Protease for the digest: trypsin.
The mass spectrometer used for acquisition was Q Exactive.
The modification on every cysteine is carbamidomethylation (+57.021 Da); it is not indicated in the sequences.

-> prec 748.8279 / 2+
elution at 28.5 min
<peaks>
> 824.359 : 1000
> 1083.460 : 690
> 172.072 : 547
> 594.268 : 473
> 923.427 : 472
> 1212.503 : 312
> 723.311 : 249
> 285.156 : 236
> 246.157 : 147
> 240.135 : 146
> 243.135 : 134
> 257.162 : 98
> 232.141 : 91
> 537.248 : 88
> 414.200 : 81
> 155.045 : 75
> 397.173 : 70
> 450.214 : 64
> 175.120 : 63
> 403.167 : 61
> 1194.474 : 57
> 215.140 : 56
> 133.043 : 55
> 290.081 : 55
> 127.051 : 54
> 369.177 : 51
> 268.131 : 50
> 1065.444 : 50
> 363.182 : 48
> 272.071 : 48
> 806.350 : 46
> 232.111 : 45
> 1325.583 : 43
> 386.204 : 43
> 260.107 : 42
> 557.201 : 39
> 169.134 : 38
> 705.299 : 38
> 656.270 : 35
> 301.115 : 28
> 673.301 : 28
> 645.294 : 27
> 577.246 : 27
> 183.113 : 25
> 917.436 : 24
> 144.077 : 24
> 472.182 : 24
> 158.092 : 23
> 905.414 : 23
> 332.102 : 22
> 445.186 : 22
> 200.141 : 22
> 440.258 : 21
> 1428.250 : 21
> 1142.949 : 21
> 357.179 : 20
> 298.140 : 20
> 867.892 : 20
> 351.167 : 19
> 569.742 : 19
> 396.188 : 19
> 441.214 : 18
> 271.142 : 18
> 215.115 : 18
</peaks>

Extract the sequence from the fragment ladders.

Precursor m/z 748.8279 at 2+ works out to 1495.641 Da neutral mass.

y series, C-terminal residue first, counted from water plus a proton (19.018):
y1 175.120: +156.102 = R
y2 232.141: +57.021 = G
y3 363.182: +131.041 = M
y4 450.214: +87.032 = S
y5 537.248: +87.034 = S
y6 594.268: +57.020 = G
y7 723.311: +129.043 = E
y8 824.359: +101.048 = T
y9 923.427: +99.068 = V
y10 1083.460: +160.033 = C(+57.02)
y11 1212.503: +129.043 = E
y12 1325.583: +113.080 = L/I
Going from the last y ion to the whole peptide (MH+): 171.07 = a gap, perhaps G + N

Start at 1.007 (a proton) and follow the b series from the N-terminus:
b2 172.072: +171.065 = a gap, perhaps G + N
b3 285.156: +113.084 = L/I
b4 414.200: +129.044 = E
b6 673.301: +259.101 = a gap, perhaps C(+57.02) + V, or M + Q

That gives [171.065 Da]LECVTEGSSMGR; these steps do not settle the rest. L stands for leucine or isoleucine, which have the same mass.

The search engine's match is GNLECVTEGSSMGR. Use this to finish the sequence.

GN weighs 171.064, for the gap of 171.065.
The whole peptide comes to 1495.640 Da, against 1495.641 measured.

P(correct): 99%
Assignments: 133.043 C(cam) immonium, 144.077 a2+, 155.045 b2-NH3+, 158.092 y1-NH3+, 172.072 b2+, 175.120 y1+, 215.115 y2-NH3+, 215.140 int(LE-CO), 232.111 int(CV-CO), 232.141 y2+, 243.135 int(LE), 257.162 a3+, 260.107 int(CV), 268.131 b3-NH3+, 272.071 int(EC-H2O), 285.156 b3+, 290.081 int(EC), 357.179 int(NLE), 363.182 y3+, 386.204 a4+, 396.188 b4-H2O+, 397.173 b4-NH3+, 403.167 int(LEC), 414.200 b4+, 450.214 y4+, 537.248 y5+, 557.201 b5-NH3+, 577.246 y6-NH3+, 594.268 y6+, 656.270 b6-NH3+, 673.301 b6+, 705.299 y7-H2O+, 723.311 y7+, 806.350 y8-H2O+, 824.359 y8+, 905.414 y9-H2O+, 923.427 y9+, 1065.444 y10-H2O+, 1083.460 y10+, 1212.503 y11+, 1325.583 y12+